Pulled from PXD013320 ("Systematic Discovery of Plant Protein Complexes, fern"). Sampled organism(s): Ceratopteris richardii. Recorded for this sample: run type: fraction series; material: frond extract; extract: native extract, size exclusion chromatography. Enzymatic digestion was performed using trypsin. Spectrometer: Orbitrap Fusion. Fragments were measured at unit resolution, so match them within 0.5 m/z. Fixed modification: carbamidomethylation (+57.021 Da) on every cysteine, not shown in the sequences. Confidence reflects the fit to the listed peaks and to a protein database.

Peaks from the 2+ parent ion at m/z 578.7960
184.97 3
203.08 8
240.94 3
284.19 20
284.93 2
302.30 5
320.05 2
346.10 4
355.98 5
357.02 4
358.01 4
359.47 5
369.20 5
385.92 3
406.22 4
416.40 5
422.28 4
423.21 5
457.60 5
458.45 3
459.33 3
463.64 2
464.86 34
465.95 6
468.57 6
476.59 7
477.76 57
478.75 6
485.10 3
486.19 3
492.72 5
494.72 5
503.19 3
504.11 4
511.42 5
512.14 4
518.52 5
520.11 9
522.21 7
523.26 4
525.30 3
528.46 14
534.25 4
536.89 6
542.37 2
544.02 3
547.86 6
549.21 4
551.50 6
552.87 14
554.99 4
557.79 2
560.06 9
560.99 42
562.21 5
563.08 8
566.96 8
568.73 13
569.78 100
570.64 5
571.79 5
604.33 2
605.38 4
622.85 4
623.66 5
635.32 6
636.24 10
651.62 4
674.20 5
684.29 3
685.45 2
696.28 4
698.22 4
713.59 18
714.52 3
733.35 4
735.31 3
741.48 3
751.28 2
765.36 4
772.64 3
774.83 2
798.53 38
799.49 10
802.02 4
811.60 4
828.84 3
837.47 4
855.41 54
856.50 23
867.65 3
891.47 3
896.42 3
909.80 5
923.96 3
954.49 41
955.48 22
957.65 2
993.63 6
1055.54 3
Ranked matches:
  TTVGYTQGTTK | 0.99
Molecular formula: C49H81N13O19 | Calculated monoisotopic mass: 1155.5772 Da | Explained intensity: 49% | Source protein: peptide-methionine (S)-S-oxide reductase (KP509_29G014400, A0A8T2R4V9) | Precursor neutral mass: 1155.577 Da
Peak labels: 569.78 = p-H2O(2+) | 477.76 = y9(2+) | 855.41 = y8 | 954.49 = y9 | 798.53 = y7 | 856.50 = y8 iso1 | 955.48 = y9 iso1 | 284.19 = b3-H2O | 528.46 = y10(2+) | 799.49 = y7 iso1 | 203.08 = b2 | 522.21 = b5 | 635.32 = y6 | 733.35 = b7-H2O | 406.22 = y4 | 605.38 = b6-H2O | 837.47 = y8-H2O | 534.25 = y5 | 891.47 = b9-H2O | 1055.54 = y10 | 751.28 = b7